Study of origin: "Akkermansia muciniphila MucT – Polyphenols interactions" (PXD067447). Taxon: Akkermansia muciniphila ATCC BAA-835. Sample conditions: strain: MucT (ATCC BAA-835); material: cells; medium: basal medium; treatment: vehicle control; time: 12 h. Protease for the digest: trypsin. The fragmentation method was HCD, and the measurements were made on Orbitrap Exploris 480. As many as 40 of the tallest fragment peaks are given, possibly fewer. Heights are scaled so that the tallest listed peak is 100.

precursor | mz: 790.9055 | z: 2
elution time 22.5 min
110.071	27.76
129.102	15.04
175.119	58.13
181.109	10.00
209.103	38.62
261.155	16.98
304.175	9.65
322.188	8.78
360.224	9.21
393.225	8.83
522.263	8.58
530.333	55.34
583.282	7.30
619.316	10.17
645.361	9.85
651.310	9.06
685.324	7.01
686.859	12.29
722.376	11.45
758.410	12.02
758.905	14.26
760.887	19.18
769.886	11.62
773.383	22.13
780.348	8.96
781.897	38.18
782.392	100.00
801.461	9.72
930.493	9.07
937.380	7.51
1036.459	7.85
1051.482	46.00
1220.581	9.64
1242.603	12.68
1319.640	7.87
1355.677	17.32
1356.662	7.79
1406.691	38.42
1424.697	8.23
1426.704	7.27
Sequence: HALAEEERDLLER (prob. 0.99)
Share of listed intensity explained: 73%
Cleavages seen: 10 of 12
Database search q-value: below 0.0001
Assignments:
H immonium 110.071
y1 175.119
a2 181.109
b2 209.103
b3-H2O 304.175
b3 322.188
b4 393.225
b5 522.263
y4 530.333
y5 645.361
b6 651.310
y11^2 686.859
y12^2 722.376
b7 780.348
prec-H2O^2 781.897
prec-NH3^2 782.392
y6 801.461
y7 930.493
b9 1051.482
y10-NH3 1242.603
y11-NH3 1355.677
b12 1406.691